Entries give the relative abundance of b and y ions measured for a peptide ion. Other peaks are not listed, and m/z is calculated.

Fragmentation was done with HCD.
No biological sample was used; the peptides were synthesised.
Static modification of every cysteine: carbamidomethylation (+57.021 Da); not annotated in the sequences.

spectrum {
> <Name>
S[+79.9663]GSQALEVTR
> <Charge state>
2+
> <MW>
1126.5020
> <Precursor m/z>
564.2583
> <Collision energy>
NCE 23
m/z           intensidad    asignación
175.119       13            y1
225.027       6             b2
276.167       37            y2
312.059       24            b3
375.235       40            y3
408.732       24            y7^2
440.118       19            b4
452.248       8             y8^2
504.278       78            y4
511.155       39            b5
617.362       87            y5
624.239       9             b6
688.399       100           y6
753.281       8             b7
816.457       60            y7
852.350       5             b8
903.489       3             y8
}

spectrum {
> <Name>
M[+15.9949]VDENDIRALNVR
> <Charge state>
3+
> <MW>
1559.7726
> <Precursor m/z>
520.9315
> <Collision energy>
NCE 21
m/z           intensidad    asignación
247.111       14            b2
364.730       3             y6^2
421.272       49            y7^2
535.807       5             y9^2
600.328       11            y10^2
657.842       100           y11^2
707.376       11            y12^2
720.250       11            b6
}

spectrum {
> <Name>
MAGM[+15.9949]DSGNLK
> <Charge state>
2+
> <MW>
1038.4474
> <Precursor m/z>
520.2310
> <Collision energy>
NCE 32
m/z           intensidad    asignación
147.113       13            y1
203.085       48            b2
260.106       20            b3
260.197       8             y2
374.240       4             y3
390.681       14            y7^2
407.142       4             b4
419.192       14            y8^2
431.261       12            y4
454.711       18            y9^2
518.293       38            y5
522.169       2             b5
633.320       56            y6
780.356       14            y7
837.377       100           y8
908.414       62            y9
}

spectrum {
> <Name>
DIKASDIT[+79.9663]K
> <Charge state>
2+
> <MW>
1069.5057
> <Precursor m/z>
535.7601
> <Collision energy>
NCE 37
m/z           intensidad    asignación
147.113       77            y1
229.118       45            b2
258.145       56            b5^2
328.127       7             y2
357.213       11            b3
421.705       5             y7^2
428.250       66            b4
515.282       97            b5
630.309       100           b6
643.270       14            y5
714.307       32            y6
743.393       20            b7
}

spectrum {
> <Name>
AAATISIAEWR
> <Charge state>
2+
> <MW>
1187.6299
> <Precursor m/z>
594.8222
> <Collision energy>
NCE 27
m/z           intensidad    asignación
143.081       16            b2
175.119       3             y1
214.119       12            b3
315.166       15            b4
361.198       12            y2
428.250       5             b5
437.743       2             y7^2
490.241       9             y3
515.282       4             b6
561.278       28            y4
674.362       20            y5
761.394       100           y6
874.478       36            y7
975.526       24            y8
1046.563      14            y9
}

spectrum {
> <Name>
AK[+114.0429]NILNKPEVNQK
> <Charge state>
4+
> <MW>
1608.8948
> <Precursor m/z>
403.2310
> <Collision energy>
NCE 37
m/z           intensidad    asignación
138.089       1             y2^2
147.113       12            y1
195.111       2             y3^2
275.171       8             y2
314.182       17            b2
357.693       7             y6^2
389.214       24            y3
421.740       6             y7^2
428.225       41            b3
478.762       4             y8^2
488.283       18            y4
535.304       3             y9^2
541.309       4             b4
617.325       13            y5
714.378       100           y6
842.473       9             y7
956.516       4             y8
}